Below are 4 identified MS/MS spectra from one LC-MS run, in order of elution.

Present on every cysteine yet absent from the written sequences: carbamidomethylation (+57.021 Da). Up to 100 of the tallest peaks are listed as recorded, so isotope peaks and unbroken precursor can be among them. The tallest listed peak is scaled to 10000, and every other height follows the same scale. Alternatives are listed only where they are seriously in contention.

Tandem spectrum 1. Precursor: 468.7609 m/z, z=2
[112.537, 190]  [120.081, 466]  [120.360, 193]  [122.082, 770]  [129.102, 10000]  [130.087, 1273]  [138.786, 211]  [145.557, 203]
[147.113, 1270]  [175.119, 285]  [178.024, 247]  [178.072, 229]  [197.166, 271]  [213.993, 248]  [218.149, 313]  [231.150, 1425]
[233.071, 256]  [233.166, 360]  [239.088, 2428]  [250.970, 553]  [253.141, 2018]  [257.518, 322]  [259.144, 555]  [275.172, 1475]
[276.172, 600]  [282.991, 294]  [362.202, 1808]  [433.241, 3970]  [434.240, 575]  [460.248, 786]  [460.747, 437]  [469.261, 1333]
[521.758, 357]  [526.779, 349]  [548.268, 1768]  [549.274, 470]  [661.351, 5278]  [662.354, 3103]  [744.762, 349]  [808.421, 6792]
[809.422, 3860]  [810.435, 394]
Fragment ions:
- 120.081: immonium F
- 129.102: y1-H2O
- 130.087: y1-NH3
- 147.113: y1
- 218.149: y2
- 259.144: b2-NH3
- 275.172: y3
- 276.172: y3 M+1
- 362.202: y4
- 433.241: y5
- 434.240: y5 M+1
- 460.248: prec-NH3 2+
- 460.747: prec-NH3 2+ M+1
- 548.268: y6
- 549.274: y6 M+1
- 661.351: y7
- 662.354: y7 M+1
- 808.421: y8
- 809.422: y8 M+1
Peptide: KFLDASGAK
Confidence in the match: 0.99
Modifications: none
Theoretical neutral mass: 935.5076 Da
Precursor mass error: -0.4 ppm
Bond coverage: 8 of 8
Protein: eIF5-mimic protein 2 (BZW1, Q7L1Q6)
Neutral mass: 935.507 Da
Order not fixed by the main ion series: none

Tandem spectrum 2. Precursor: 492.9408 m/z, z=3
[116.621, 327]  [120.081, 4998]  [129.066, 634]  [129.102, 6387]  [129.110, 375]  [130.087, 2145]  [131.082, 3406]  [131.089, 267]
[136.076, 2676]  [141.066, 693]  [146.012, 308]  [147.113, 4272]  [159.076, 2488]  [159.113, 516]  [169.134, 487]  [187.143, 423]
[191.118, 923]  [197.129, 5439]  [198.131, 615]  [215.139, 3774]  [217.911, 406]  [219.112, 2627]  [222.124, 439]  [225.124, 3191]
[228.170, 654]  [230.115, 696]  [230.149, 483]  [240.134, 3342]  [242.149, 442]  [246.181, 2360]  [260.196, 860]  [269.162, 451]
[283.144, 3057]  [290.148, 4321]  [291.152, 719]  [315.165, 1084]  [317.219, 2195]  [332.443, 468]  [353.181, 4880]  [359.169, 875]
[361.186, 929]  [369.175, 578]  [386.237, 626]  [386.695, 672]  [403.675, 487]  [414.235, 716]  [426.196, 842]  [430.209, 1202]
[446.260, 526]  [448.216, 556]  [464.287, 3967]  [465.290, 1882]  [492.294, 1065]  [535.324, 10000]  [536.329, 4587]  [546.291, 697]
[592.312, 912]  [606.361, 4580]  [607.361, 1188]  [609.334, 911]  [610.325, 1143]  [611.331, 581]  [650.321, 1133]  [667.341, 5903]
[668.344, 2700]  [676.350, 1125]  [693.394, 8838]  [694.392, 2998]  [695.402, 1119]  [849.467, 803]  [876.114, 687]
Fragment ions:
- 120.081: immonium F
- 129.102: y1-H2O
- 130.087: y1-NH3
- 131.082: int. SA-CO
- 131.089: y1-NH3 M+1
- 141.066: int. SA-H2O
- 147.113: y1
- 159.076: int. SA
- 159.113: y3 2+
- 191.118: int. AF-CO
- 219.112: int. AF
- 228.170: y2-H2O
- 230.115: int. SAA
- 246.181: y2
- 290.148: int. AAF
- 291.152: int. AAF M+1
- 315.165: int. KEG
- 317.219: y3
- 353.181: b3-H2O
- 361.186: int. AAFA
- 414.235: int. VKEG
- 464.287: y4
- 465.290: y4 M+1
- 535.324: y5
- 536.329: y5 M+1
- 606.361: y6
- 607.361: y6 M+1
- 610.325: b5-H2O
- 611.331: b5-H2O M+1
- 667.341: b6-H2O
- 668.344: b6-H2O M+1
- 693.394: y7
- 694.392: y7 M+1
- 695.402: y7 M+2
Peptide: (+43.01)-N(+0.98)LVKEGVSAAFAVK
Confidence in the match: 0.99
Modifications: carbamylation on the N-terminus and deamidation on N1
Theoretical neutral mass: 1475.7984 Da
Precursor mass error: +1.5 ppm
Bond coverage: 7 of 13
Protein: eIF5-mimic protein 2 (BZW1, Q7L1Q6)
Neutral mass: 1475.801 Da
Order not fixed by the main ion series: N1-V7

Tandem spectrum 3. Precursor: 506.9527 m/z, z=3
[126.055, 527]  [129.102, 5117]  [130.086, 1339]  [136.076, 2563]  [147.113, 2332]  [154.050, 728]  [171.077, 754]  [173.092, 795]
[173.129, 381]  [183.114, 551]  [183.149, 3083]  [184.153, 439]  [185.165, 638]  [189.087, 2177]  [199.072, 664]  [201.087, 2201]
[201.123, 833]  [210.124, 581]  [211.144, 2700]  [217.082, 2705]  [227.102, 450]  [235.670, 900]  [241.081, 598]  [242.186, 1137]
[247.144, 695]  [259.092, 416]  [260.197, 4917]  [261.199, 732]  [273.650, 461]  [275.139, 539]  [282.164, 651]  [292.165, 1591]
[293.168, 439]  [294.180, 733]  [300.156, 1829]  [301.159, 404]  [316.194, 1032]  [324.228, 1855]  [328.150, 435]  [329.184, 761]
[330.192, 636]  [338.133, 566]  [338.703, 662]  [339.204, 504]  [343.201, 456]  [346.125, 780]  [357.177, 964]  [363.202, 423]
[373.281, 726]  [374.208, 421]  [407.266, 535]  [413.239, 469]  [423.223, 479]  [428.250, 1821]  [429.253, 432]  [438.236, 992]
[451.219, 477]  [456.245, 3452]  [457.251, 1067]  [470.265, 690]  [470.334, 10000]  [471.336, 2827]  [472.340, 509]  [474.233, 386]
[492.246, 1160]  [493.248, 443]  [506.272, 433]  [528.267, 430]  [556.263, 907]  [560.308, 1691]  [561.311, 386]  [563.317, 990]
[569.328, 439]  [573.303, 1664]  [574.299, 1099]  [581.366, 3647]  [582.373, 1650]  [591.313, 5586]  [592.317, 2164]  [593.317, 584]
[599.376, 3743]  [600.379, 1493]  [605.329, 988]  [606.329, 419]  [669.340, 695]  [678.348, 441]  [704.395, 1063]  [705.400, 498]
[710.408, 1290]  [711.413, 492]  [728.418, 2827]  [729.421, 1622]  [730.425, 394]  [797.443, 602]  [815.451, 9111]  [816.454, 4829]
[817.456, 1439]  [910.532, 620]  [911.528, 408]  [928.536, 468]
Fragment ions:
- 129.102: y1-H2O
- 130.086: y1-NH3
- 136.076: immonium Y
- 147.113: y1
- 173.092: int. AE-CO
- 173.129: int. LS-CO
- 183.114: int. LS-H2O
- 183.149: int. PI-CO
- 184.153: int. PI-CO M+1
- 189.087: int. SE-CO
- 199.072: int. SE-H2O
- 201.087: int. AE
- 201.123: int. LS
- 211.144: int. PI
- 217.082: int. SE
- 227.102: int. EP
- 235.670: y4 2+
- 241.081: int. EE-H2O
- 242.186: y2-H2O
- 259.092: int. EE
- 260.197: y2
- 261.199: y2 M+1
- 275.139: b2-NH3
- 292.165: b2
- 293.168: b2 M+1
- 300.156: int. AEV
- 301.159: int. AEV M+1
- 324.228: int. PIL
- 329.184: int. KAE
- 346.125: int. SEE
- 363.202: b3
- 373.281: y3
- 413.239: int. AEVL
- 428.250: int. KAEV
- 429.253: int. KAEV M+1
- 470.334: y4
- 471.336: y4 M+1
- 472.340: y4 M+2
- 474.233: b4-H2O
- 492.246: b4
- 493.248: b4 M+1
- 563.317: a5
- 573.303: b5-H2O
- 581.366: y5-H2O
- 582.373: y5-H2O M+1
- 591.313: b5
- 592.317: b5 M+1
- 593.317: b5 M+2
- 599.376: y5
- 600.379: y5 M+1
- 704.395: b6
- 705.400: b6 M+1
- 710.408: y6-H2O
- 711.413: y6-H2O M+1
- 728.418: y6
- 729.421: y6 M+1
- 730.425: y6 M+2
- 797.443: y7-H2O
- 815.451: y7
- 816.454: y7 M+1
- 817.456: y7 M+2
- 910.532: y8-H2O
- 911.528: y8-H2O M+1
- 928.536: y8
Peptide: YKAEVLSEEPILK
Confidence in the match: 0.99
Modifications: none
Theoretical neutral mass: 1517.8341 Da
Precursor mass error: +1.4 ppm
Bond coverage: 11 of 12
Protein: eIF5-mimic protein 2 (BZW1, Q7L1Q6)
Neutral mass: 1517.836 Da
Order not fixed by the main ion series: Y1-K2

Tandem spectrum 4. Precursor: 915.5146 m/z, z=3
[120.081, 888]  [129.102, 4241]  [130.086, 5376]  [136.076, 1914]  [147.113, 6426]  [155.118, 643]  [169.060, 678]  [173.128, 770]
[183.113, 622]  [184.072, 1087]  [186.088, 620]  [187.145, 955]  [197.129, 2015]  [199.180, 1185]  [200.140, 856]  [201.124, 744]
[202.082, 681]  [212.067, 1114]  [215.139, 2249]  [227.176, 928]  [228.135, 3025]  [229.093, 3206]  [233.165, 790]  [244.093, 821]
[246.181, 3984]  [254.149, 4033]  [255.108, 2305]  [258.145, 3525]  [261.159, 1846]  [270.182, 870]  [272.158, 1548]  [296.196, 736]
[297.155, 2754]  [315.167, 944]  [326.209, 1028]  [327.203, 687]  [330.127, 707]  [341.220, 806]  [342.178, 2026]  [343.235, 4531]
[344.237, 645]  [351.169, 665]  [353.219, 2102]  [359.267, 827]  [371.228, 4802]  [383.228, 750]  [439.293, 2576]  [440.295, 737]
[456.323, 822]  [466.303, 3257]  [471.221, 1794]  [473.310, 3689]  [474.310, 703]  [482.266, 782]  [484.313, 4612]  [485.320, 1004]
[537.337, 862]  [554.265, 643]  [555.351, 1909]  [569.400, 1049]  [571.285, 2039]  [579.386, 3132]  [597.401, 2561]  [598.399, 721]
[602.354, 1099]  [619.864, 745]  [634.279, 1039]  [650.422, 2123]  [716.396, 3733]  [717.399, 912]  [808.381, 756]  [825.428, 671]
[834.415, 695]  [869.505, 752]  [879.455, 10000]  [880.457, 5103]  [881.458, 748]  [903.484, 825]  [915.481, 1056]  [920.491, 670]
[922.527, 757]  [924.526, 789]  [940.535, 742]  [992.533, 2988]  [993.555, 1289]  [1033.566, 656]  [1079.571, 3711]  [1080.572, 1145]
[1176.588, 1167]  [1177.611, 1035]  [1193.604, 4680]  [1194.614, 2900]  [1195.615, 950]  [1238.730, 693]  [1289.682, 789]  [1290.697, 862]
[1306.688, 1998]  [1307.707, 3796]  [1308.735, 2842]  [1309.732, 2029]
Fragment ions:
- 129.102: y1-H2O
- 130.086: y1-NH3
- 136.076: immonium Y
- 147.113: y1
- 173.128: int. SI-CO
- 183.113: int. SI-H2O
- 184.072: int. NS-H2O
- 186.088: int. AN
- 187.145: a2
- 197.129: b2-H2O
- 199.180: int. LL-CO
- 200.140: int. LN-CO
- 201.124: int. SI
- 202.082: int. NS
- 215.139: b2
- 227.176: int. LL
- 228.135: int. LN
- 244.093: int. NE
- 246.181: y2
- 254.149: b3-H2O
- 258.145: int. TGV
- 270.182: int. GVL
- 272.158: b3
- 297.155: int. LNS-H2O
- 315.167: int. LNS
- 327.203: int. NLV
- 341.220: int. ILN
- 343.235: a4
- 344.237: a4 M+1
- 353.219: b4-H2O
- 359.267: y3
- 371.228: b4
- 466.303: b5-H2O
- 471.221: int. NENL
- 473.310: y4
- 474.310: y4 M+1
- 484.313: b5
- 485.320: b5 M+1
- 569.400: a6
- 579.386: b6-H2O
- 597.401: b6
- 598.399: b6 M+1
- 602.354: y5
- 650.422: b7-H2O
- 716.396: y6
- 717.399: y6 M+1
- 879.455: y7
- 880.457: y7 M+1
- 881.458: y7 M+2
- 922.527: b10-H2O
- 940.535: b10
- 992.533: y8
- 1079.571: y9
- 1080.572: y9 M+1
- 1176.588: y10-NH3
- 1193.604: y10
- 1194.614: y10 M+1
- 1195.615: y10 M+2
- 1238.730: b13
- 1289.682: y11-NH3
- 1290.697: y11-NH3 M+1
- 1306.688: y11
- 1307.707: b14-H2O
- 1308.735: b14-NH3
- 1309.732: b14-NH3 M+1
Peptide: LTGVLLANGTLNASILNSLYNENLVK
Confidence in the match: 0.99
Modifications: none
Theoretical neutral mass: 2743.5120 Da
Precursor mass error: +3.6 ppm
Bond coverage: 18 of 25
Protein: eIF5-mimic protein 2 (BZW1, Q7L1Q6)
Neutral mass: 2743.522 Da
Order not fixed by the main ion series: L1-T2, A7-T10, L11-A13, S14-I15

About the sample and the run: The biological source of the sample is Homo sapiens. Fragmentation type: HCD.